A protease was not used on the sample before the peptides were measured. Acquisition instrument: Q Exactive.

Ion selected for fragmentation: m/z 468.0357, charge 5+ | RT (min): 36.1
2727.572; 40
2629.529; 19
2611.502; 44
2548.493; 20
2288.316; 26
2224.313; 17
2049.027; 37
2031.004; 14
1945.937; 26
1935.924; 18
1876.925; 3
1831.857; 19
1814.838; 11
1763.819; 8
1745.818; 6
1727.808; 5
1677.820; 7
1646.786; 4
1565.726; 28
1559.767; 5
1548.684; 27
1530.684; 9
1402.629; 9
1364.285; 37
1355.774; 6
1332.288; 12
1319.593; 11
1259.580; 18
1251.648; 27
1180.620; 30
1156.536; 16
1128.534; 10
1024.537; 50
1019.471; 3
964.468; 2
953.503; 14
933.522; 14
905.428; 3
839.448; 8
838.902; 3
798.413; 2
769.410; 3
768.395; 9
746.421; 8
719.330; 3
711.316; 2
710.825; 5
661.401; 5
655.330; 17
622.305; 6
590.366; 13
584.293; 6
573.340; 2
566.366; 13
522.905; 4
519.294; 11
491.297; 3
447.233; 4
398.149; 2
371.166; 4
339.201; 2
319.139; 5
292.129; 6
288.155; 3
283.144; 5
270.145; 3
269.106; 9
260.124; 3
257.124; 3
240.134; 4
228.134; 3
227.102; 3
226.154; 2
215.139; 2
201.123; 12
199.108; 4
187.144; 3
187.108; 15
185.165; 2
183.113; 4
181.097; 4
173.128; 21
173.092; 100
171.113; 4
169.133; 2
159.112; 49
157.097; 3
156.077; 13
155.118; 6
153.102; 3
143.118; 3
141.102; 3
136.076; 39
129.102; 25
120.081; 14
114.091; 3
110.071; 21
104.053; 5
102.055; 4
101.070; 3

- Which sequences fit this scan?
  1. SVMHEALHNHYTQKSLSLSPG (very strong, 99%)

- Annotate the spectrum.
  173.092 (y2+); 260.124 (y3+); 1180.620 (y11+); 187.108 (b2+); 905.428 (b8+); 1019.471 (b9+); 1156.536 (b10+); 1319.593 (b11+); 710.825 (b12++); 838.902 (b14++); 1763.819 (b15+); 1876.925 (b16+); 319.139 (b6-H2O++); 1402.629 (b12-H2O+); 1530.684 (b13-H2O+); 1745.818 (b15-H2O+); 1945.937 (b17-H2O+); 159.112 (a2+); 1128.534 (a10+); 270.145 (SLS-H2O internal); 288.155 (SLS internal); 398.149 (MHE internal); 101.070 (imm. Q); 102.055 (imm. E); 104.053 (imm. M); 110.071 (imm. H); 136.076 (imm. Y)

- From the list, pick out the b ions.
  b2, b8, b9, b10, b11, b12, b14, b15 and b16.